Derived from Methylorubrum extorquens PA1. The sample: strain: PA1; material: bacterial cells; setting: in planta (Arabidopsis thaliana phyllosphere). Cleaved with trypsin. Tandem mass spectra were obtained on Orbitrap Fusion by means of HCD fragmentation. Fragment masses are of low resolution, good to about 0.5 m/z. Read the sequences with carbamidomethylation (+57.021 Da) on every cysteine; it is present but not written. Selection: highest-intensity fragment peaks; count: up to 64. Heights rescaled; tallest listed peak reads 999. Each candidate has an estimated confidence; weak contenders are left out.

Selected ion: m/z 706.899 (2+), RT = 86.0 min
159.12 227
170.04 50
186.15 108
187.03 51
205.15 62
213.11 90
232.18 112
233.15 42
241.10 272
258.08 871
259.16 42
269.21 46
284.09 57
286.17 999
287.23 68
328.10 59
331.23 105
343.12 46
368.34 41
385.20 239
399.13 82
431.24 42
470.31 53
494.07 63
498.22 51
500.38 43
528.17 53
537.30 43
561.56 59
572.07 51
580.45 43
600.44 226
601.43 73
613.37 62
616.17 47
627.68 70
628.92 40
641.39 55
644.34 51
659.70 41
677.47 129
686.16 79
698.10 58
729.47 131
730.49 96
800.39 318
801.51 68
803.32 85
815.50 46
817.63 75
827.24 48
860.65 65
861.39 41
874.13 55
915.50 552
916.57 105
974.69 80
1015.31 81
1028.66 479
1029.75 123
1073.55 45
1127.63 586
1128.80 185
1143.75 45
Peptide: WVVIDAEGLVVGR, very high, 99%
Chemical formula: C65H105N17O18; Share of listed intensity explained: 63%; Bond coverage: 8 of 12; Source protein: Large ribosomal subunit protein uL13 (rplM, A9W605)
Identified fragments: y2 232.18, a2 258.08, b2 286.17, y3 331.23, b3 385.20, a4 470.31, b4 498.22, y6 600.44, y6 isotope 601.43, b5 613.37, y7 729.47, y8 800.39, y8 isotope 801.51, y9 915.50, y9 isotope 916.57, y10 1028.66, y10 isotope 1029.75, y11 1127.63, y11 isotope 1128.80